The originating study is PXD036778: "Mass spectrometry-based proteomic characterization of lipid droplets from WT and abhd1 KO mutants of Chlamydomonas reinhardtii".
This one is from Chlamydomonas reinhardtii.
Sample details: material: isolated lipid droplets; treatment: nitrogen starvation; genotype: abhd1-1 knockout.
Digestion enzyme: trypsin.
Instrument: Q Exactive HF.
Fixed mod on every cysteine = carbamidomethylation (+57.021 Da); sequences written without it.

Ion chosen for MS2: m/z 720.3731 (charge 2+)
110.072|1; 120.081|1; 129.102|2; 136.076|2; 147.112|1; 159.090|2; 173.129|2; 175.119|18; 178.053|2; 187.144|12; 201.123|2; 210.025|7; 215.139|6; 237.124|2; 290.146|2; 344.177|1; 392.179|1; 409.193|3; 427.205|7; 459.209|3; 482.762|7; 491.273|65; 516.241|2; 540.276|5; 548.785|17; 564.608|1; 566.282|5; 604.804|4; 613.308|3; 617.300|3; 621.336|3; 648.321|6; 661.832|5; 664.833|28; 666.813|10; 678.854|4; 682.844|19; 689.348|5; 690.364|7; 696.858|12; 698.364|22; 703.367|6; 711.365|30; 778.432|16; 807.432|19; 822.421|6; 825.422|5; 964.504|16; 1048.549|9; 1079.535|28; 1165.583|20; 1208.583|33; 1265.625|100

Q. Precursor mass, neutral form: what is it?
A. 1438.732 Da, from (m/z − 1.00728) × 2.

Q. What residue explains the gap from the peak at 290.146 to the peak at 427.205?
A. gap=137.059; residue=histidine (H); residue mass=137.059

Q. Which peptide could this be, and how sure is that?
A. TLEDWLVRHDR
Chance of being right: 99%

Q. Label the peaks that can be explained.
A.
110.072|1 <H immonium>; 120.081|1 <unassigned>; 129.102|2 <unassigned>; 136.076|2 <unassigned>; 147.112|1 <unassigned>; 159.090|2 <W immonium>; 173.129|2 <unassigned>; 175.119|18 <y1>; 178.053|2 <unassigned>; 187.144|12 <a2>; 201.123|2 <unassigned>; 210.025|7 <unassigned>; 215.139|6 <b2>; 237.124|2 <unassigned>; 290.146|2 <y2>; 344.177|1 <unassigned>; 392.179|1 <unassigned>; 409.193|3 <y3-H2O>; 427.205|7 <y3>; 459.209|3 <b4>; 482.762|7 <y7-NH3^2>; 491.273|65 <y7^2>; 516.241|2 <unassigned>; 540.276|5 <y8-NH3^2>; 548.785|17 <y8^2>; 564.608|1 <unassigned>; 566.282|5 <y4-NH3>; 604.804|4 <unassigned>; 613.308|3 <y9^2>; 617.300|3 <unassigned>; 621.336|3 <unassigned>; 648.321|6 <unassigned>; 661.832|5 <unassigned>; 664.833|28 <unassigned>; 666.813|10 <unassigned>; 678.854|4 <unassigned>; 682.844|19 <unassigned>; 689.348|5 <unassigned>; 690.364|7 <unassigned>; 696.858|12 <unassigned>; 698.364|22 <unassigned>; 703.367|6 <unassigned>; 711.365|30 <p-H2O^2>; 778.432|16 <y6-NH3>; 807.432|19 <unassigned>; 822.421|6 <unassigned>; 825.422|5 <unassigned>; 964.504|16 <y7-NH3>; 1048.549|9 <unassigned>; 1079.535|28 <y8-NH3>; 1165.583|20 <unassigned>; 1208.583|33 <y9-NH3>; 1265.625|100 <b10>

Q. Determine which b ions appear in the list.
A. b2, b4 and b10.

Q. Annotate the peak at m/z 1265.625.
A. m/z 1265.625 is assigned as b10, that is, the first 10 residues (TLEDWLVRHD), charge 1+.